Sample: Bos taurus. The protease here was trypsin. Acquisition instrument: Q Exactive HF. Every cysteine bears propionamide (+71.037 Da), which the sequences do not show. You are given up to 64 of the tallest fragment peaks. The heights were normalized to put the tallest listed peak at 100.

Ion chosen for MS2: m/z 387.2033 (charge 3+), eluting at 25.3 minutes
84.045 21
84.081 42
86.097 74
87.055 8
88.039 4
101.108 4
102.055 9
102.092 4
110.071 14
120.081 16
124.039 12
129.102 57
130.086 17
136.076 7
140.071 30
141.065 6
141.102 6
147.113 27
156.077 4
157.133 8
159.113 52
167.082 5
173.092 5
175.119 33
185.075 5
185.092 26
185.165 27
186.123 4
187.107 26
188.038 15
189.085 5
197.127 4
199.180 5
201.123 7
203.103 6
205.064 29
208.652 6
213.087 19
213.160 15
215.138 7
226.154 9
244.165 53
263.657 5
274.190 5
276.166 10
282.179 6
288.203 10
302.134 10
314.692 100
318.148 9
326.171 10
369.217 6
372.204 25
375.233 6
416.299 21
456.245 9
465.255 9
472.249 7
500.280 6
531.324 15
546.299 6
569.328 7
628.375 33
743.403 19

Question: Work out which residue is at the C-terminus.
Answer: Residue: lysine (K).

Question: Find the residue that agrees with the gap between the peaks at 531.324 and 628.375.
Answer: Taking the difference yields 97.051, in agreement with proline (P), residue mass 97.053.

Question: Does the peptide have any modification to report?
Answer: No, none to report.

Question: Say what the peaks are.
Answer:
immonium E-18: 84.045
immonium K-17: 84.081
immonium L/I: 86.097
immonium D: 88.039
immonium K: 101.108
a1: 102.055
y1-18: 129.102
y1-17: 130.086
y1: 147.113
a2: 203.103
y3^2: 208.652
b2-18: 213.087
int(SVD): 302.134
y5^2: 314.692
int(PDL): 326.171
y6^2: 372.204
y3: 416.299
y8-18^2: 456.245
y8^2: 465.255
y4: 531.324
y5: 628.375
y6: 743.403

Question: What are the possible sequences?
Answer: ETSVDPDLRK
Chance of being right: 99%

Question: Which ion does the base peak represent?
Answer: The ion y5^2 accounts for m/z 314.692: the last 5 residues (PDLRK), charge 2+.

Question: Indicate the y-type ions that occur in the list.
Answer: y1, y3, y4, y5, y6 and y8.

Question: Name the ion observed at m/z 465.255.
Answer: The signal at m/z 465.255 is annotated y8^2: the last 8 residues (SVDPDLRK), charge 2+.